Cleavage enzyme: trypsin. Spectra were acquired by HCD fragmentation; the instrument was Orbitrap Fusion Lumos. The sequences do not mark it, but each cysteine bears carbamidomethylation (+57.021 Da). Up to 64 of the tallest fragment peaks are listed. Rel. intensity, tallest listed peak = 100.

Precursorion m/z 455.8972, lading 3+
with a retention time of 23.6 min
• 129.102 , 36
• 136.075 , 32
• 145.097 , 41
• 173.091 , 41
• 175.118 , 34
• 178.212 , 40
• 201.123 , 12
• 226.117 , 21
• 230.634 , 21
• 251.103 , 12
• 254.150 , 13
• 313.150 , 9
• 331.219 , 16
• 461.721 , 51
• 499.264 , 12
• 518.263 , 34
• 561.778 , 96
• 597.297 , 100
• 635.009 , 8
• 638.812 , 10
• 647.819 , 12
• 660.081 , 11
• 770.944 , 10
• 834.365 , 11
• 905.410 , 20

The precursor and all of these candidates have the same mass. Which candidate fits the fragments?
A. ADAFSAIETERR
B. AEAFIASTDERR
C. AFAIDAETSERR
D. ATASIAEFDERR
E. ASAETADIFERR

D - ATASIAEFDERR. Matched b and y ions stand at 4 for A, 4 for B, 5 for C, 9 for D and 4 for E.

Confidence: 0.99
Annotated peaks:
| m/z | ion |
|---|---|
| 175.118 | y1 |
| 331.219 | y2 |
| 230.634 | y3++ |
| 461.721 | y7++ |
| 518.263 | y8++ |
| 561.778 | y9++ |
| 597.297 | y10++ |
| 647.819 | y11++ |
| 173.091 | b2 |
| 834.365 | y6-NH3 |
| 905.410 | y7-NH3 |
| 638.812 | y11-H2O++ |
| 226.117 | b3-H2O |
| 313.150 | b4-H2O |
| 145.097 | a2 |
| 201.123 | int. SI |